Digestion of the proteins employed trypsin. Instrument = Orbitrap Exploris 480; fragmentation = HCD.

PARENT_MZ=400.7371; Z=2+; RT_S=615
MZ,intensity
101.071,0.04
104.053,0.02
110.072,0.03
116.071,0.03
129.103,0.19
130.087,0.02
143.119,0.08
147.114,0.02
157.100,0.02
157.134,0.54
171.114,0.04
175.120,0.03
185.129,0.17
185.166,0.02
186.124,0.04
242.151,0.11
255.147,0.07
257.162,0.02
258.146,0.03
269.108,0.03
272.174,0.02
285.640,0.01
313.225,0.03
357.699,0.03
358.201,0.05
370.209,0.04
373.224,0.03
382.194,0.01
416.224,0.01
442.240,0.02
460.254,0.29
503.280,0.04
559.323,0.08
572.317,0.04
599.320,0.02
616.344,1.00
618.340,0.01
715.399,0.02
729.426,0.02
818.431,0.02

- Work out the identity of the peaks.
  y1+: 175.120
y2+: 272.174
y3+: 373.224
y4+: 460.254
y5+: 559.323
y6+: 616.344
y7+: 729.426
b2+: 185.129
b3+: 242.151
y2-NH3+: 255.147
y4-H2O+: 442.240
y6-NH3+: 599.320
a2+: 157.134
internal LG-CO: 143.119
internal LG: 171.114

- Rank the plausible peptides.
  ALGVSTPR (confident)

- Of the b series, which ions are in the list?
  b2 and b3.

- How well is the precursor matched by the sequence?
  A theoretical m/z of 400.7349 puts the error at +5.5 ppm.